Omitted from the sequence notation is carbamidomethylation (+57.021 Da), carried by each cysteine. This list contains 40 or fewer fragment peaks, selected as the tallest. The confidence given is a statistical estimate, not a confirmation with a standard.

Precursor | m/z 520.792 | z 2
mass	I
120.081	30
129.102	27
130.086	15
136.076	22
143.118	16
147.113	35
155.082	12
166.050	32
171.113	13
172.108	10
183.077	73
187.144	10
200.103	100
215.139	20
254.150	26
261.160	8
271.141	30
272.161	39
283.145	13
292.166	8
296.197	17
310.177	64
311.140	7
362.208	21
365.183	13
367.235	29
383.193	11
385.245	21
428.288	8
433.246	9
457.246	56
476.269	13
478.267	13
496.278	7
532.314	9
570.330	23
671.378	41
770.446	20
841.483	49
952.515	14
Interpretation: AQAVTLFYK
Assignment confidence: near certain, 99%
Could also be: n/a
Formula: C50H77N11O13
Monoisotopic mass: 1039.5702 Da
Species: Fusobacterium nucleatum
Residues the ladder does not order: A1-Q2
Explained peaks: [(147.11, "y1"), (310.18, "y2"), (457.25, "y3"), (570.33, "y4"), (671.38, "y5"), (770.45, "y6"), (841.48, "y7"), (200.10, "b2"), (271.14, "b3"), (129.10, "y1-H2O"), (130.09, "y1-NH3"), (292.17, "y2-H2O"), (952.52, "y8-NH3"), (476.27, "y8-H2O++"), (183.08, "b2-NH3"), (172.11, "a2"), (143.12, "internal-AV-CO"), (171.11, "internal-AV"), (187.14, "internal-TL-CO"), (215.14, "internal-TL"), (254.15, "internal-AVT-H2O"), (261.16, "internal-LF"), (272.16, "internal-AVT"), (283.15, "internal-FY-CO"), (311.14, "internal-FY"), (362.21, "internal-TLF"), (385.25, "internal-AVTL"), (120.08, "Imm-F"), (136.08, "Imm-Y")]

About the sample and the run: The sample was obtained from Fusobacterium nucleatum subsp. nucleatum ATCC 23726. Sample details: strain: ATCC 23726; material: cells; genome: NZ_CP028109.1. The peptides come from proteins digested with trypsin. Precursors were fragmented using HCD; instrument: Orbitrap Fusion.